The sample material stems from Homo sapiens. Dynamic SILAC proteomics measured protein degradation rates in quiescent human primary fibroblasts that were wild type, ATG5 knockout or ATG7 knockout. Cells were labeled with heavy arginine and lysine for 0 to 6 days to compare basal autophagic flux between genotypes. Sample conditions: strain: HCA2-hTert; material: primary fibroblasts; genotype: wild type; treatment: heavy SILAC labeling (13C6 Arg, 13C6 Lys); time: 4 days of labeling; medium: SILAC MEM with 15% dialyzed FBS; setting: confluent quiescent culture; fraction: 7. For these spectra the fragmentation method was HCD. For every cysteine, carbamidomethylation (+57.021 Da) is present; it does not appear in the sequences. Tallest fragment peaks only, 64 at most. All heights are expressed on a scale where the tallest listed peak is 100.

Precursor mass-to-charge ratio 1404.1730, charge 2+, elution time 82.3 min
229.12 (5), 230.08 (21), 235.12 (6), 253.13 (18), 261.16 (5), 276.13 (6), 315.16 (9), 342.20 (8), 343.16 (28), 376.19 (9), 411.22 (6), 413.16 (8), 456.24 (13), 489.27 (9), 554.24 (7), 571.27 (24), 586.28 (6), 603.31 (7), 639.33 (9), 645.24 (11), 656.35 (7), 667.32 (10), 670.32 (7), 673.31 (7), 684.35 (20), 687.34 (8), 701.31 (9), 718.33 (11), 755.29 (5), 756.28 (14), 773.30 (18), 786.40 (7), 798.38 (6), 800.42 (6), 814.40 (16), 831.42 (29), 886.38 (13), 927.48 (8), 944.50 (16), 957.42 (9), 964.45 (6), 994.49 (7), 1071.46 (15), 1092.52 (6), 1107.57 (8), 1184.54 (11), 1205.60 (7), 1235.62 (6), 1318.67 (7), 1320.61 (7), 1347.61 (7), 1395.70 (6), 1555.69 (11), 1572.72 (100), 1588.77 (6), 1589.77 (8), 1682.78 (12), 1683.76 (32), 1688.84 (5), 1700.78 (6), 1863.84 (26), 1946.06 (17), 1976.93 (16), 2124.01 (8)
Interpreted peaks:
y(2) +PH 253.13
y(3) +C 413.16
y(5) +TM 645.24
y(6) +Q 773.30
y(7) +I 886.38
y(8) +A 957.42
y(9) +N 1071.46
y(10) +L 1184.54
y(11) +Y 1347.61
y(13) +PQ 1572.72
y(14) +Q 1700.78
y(15) +Y 1863.84
y(16) +L 1976.93
y(17) +F 2124.01
b(2) +DN 230.08
b(3) +I 343.16
b(4) +I 456.24
b(5) +D 571.27
b(6) +L 684.35
b(7) +F 831.42
b(8) +L 944.50
b(9) +Y 1107.57
b(10) +Q 1235.62
y(2)-H2O 235.12
y(6)-H2O 755.29
y(6)-NH3 756.28
y(13)-NH3 1555.69
y(14)-H2O 1682.78
y(14)-NH3 1683.76
b(5)-NH3 554.24
b(6)-NH3 667.32
b(7)-NH3 814.40
b(8)-NH3 927.48
a(3) 315.16
a(6) 656.35
internal ID 229.12
internal LF 261.16
internal IID 342.20
internal DLF 376.19
internal IDLF 489.27
internal PQYLNA 687.34
Top candidate: DNIIDLFLYQPQYLNAIQTMCPH, probability 99%
Chemical formula: C127H191N31O37S2
Calculated monoisotopic mass: 2806.3459 Da
Precursor mass error: -5.1 ppm
Cleavages seen: 18 of 22
Protein match: Eukaryotic translation initiation factor 3 subunit E (EIF3E, P60228)
Location: 230-252
Observed mass: 2806.331 Da
Residues whose order the peaks leave open: D1-N2, P11-Q12, T19-M20, P22-H23